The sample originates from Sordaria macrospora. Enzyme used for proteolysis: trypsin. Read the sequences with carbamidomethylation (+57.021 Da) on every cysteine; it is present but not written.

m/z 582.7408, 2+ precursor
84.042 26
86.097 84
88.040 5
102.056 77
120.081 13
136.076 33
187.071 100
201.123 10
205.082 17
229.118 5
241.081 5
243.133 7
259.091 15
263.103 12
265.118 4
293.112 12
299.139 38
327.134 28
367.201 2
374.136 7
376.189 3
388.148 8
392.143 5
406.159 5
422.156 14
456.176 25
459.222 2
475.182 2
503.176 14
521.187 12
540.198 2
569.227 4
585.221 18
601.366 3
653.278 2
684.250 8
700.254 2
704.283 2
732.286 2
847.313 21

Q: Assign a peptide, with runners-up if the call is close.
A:
- YYEEFDIEG (prob. 99%)

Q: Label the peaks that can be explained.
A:
205.08 y2
327.13 b2
456.18 b3
585.22 b4
732.29 b5
847.31 b6
187.07 y2-18
299.14 a2
201.12 int. DI-28
229.12 int. DI
241.08 int. EE-18
243.13 int. IE
259.09 int. EE
263.10 int. FD
265.12 int. YE-28
293.11 int. YE
374.14 int. EFD-18
376.19 int. FDI
388.15 int. EEF-18
392.14 int. EFD
406.16 int. EEF
422.16 int. YEE
521.19 int. EEFD
569.23 int. YEEF
86.10 L/I immonium
88.04 D immonium
102.06 E immonium
120.08 F immonium
136.08 Y immonium

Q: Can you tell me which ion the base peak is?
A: The peak at m/z 187.071 is the ion y2-18, which here means the last 2 residues (EG), charge 1+ after loss of water.

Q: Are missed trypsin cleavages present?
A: No missed sites.

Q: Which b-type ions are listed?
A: b2, b3, b4, b5 and b6.